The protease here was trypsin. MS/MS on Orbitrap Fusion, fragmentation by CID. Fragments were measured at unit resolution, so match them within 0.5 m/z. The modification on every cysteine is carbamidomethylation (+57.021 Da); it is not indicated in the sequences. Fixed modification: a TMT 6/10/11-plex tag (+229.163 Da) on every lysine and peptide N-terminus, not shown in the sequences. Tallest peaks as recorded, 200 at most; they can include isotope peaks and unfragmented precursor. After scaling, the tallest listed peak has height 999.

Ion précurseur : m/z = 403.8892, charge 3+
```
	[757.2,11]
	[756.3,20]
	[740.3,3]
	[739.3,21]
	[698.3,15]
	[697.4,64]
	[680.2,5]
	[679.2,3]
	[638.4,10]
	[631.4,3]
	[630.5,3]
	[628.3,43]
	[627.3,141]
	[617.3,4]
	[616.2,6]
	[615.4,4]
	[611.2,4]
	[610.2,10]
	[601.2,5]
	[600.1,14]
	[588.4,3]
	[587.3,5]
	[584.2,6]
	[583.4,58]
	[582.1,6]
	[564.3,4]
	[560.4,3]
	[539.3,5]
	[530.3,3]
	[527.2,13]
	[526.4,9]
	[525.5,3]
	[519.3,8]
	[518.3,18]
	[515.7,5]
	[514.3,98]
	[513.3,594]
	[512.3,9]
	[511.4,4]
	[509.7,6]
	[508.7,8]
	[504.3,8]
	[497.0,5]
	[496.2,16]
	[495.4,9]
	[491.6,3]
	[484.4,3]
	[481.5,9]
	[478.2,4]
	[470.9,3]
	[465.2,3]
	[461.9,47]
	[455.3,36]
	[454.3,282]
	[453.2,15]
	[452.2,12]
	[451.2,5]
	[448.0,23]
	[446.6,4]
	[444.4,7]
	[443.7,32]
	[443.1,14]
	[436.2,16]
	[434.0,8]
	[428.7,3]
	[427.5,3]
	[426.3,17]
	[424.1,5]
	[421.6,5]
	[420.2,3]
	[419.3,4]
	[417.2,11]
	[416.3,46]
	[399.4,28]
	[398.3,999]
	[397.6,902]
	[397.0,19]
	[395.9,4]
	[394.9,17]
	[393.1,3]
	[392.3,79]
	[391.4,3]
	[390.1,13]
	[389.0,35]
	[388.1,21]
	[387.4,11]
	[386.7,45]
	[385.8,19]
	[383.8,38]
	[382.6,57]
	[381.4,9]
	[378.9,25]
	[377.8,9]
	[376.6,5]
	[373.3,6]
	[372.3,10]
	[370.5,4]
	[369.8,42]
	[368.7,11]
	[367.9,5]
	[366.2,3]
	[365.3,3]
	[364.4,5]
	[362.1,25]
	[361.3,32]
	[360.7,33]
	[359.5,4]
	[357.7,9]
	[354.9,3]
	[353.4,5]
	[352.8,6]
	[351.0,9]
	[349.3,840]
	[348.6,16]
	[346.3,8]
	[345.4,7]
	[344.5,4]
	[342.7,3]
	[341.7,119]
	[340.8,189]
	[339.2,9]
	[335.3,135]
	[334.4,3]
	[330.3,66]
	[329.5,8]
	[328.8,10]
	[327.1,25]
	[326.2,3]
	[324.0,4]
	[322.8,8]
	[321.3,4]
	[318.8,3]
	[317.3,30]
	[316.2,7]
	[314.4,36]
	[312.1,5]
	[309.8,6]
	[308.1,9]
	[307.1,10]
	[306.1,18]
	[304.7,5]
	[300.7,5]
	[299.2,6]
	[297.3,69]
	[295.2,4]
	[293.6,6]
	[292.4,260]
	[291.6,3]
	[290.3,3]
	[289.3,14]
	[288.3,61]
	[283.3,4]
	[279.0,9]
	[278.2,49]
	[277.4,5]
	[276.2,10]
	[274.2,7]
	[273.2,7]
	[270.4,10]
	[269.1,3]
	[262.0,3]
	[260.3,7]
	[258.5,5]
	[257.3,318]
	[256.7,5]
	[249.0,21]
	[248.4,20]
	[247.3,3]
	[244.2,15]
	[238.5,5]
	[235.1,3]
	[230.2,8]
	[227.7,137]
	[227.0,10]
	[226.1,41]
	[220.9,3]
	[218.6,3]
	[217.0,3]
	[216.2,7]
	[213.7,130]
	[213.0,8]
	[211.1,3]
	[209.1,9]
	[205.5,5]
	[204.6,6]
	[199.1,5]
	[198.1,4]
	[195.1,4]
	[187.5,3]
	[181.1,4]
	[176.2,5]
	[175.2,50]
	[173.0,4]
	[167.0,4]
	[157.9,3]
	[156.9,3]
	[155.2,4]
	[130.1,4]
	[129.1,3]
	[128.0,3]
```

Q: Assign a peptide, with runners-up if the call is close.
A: SHENPQIR 99%

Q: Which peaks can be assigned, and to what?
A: 175.2 y1, 227.7 b2²⁺, 257.3 y4²⁺, 288.3 y2, 292.4 b3²⁺, 314.4 y5²⁺, 317.3 b1, 349.3 b4²⁺, 378.9 y6²⁺, 397.6 b5²⁺, 416.3 y3, 417.2 y3 13C, 454.3 b2, 455.3 b2 13C, 461.9 b6²⁺, 513.3 y4, 514.3 y4 13C, 583.4 b3, 584.2 b3 13C, 627.3 y5, 628.3 y5 13C, 697.4 b4, 698.3 b4 13C